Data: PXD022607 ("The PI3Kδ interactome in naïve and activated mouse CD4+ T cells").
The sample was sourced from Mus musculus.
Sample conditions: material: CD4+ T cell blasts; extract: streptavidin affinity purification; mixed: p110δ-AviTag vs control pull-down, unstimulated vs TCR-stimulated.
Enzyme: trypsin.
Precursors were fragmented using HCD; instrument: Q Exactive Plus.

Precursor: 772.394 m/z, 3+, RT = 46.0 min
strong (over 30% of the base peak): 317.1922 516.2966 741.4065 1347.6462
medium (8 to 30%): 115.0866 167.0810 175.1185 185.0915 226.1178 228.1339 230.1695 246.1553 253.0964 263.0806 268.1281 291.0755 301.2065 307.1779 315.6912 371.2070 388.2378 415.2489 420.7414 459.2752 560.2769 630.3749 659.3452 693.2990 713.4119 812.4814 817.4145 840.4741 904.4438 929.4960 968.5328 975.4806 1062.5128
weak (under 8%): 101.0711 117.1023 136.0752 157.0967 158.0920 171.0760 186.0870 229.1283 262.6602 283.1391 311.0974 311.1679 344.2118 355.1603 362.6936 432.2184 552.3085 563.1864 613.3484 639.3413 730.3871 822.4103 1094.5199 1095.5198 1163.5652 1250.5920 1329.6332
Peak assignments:
mz,ion
175.12,y1
246.16,y2
317.19,y3
432.22,y4
659.35,y6
730.39,y7
817.41,y8
904.44,y9
975.48,y10
1062.51,y11
1163.57,y12
1250.59,y13
1347.65,y14
301.21,b1
388.24,b2
459.28,b3
516.30,b4
613.35,b5
741.41,b6
840.47,b7
968.53,b8
158.09,y1-NH3
229.13,y2-NH3
1329.63,y14-H2O
713.41,a6
812.48,a7
157.10,internal PS-CO
167.08,internal PS-H2O
185.09,internal PS
186.09,internal AN
226.12,internal PQ
228.13,internal QV
283.14,internal GPQ
101.07,Q immonium
230.17,intact tag
Possible sequences:
1. [+229.1629]-ASAGPQVQPSTSASSANLDAAR [0.99]
Modified residues: a TMT 6/10/11-plex tag on the N-terminus | Theoretical neutral mass: 2314.1716 Da | Explained intensity: 69% | Neutral mass: 2314.160 Da | Order not shown by the fragments: N17-L18